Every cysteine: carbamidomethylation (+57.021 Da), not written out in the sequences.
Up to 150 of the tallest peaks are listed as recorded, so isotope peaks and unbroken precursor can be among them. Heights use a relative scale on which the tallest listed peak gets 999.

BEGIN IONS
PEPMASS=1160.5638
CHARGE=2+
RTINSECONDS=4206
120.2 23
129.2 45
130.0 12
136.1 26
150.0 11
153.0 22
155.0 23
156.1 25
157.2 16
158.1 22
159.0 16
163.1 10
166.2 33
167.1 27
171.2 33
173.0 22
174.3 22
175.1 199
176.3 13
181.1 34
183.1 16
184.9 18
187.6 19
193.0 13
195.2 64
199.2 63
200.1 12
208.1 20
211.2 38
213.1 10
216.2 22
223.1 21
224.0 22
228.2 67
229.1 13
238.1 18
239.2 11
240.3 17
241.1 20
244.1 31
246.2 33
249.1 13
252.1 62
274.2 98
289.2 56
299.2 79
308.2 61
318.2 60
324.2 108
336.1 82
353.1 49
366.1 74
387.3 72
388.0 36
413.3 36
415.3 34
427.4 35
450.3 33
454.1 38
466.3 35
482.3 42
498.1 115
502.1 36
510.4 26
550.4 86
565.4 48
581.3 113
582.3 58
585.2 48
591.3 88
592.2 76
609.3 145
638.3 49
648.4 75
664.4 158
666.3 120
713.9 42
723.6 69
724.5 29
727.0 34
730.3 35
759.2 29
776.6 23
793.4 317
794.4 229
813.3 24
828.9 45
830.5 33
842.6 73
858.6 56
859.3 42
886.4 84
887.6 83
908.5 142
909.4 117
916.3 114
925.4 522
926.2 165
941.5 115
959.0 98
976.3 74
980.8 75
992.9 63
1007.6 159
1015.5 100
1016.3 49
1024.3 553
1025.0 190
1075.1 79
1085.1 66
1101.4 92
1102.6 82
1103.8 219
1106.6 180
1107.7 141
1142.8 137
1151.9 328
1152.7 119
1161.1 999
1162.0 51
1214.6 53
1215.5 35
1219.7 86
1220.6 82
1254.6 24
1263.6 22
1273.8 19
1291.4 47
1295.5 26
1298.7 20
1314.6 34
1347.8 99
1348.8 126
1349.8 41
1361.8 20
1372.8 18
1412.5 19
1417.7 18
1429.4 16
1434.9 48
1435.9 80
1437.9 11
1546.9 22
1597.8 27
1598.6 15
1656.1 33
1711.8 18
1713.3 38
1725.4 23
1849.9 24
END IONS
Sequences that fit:
- DGTPTHGGYSGAIVVDENYVLR	very high
Calculated mass: 2319.1131 Da; Bonds covered: 17 of 21; Taxon: Mycolicibacterium smegmatis; Observed mass: 2319.113 Da; Order taken from the database: D1-G2, P4-T5, G11-A12, V20-L21
Interpreted peaks: 1024.3 (y19²⁺), 925.4 (y17²⁺), 1151.9 (precursor-H2O²⁺), 793.4 (y6), 175.1 (y1), 1106.6 (y9), 1007.6 (y8), 664.4 (y5), 609.3 (b6), 908.5 (y7), 1107.7 (y9 13C), 666.3 (b7), 581.3 (a6), 1347.8 (y12), 274.2 (b3), 1101.4 (b12), 591.3 (b6-H2O), 550.4 (y4), 1219.7 (y10), 886.4 (b9), 1220.6 (y10 13C), 648.4 (b7-H2O), 387.3 (y3), 1214.6 (b13), 638.3 (a7), 353.1 (b4-H2O), 1434.9 (y13), 828.9 (b17²⁺), 1215.5 (b13 13C), 246.2 (a3), 1597.8 (y14), 136.1 (imm(Y)), 155.0 (b2-H2O), 158.1 (y1-NH3), 173.0 (b2), 1273.8 (y11-NH3), 1417.7 (y13-NH3), 1711.8 (y16)

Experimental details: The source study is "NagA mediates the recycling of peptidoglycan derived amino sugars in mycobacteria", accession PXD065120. This one is from Mycolicibacterium smegmatis. The sample: material: whole cells; medium: Middlebrook 7H9; time: mid-exponential phase (OD600 0.8); genotype: wild type. The peptides come from proteins digested with trypsin. Recorded on Orbitrap Fusion. Fragments were measured at unit resolution, so match them within 0.5 m/z.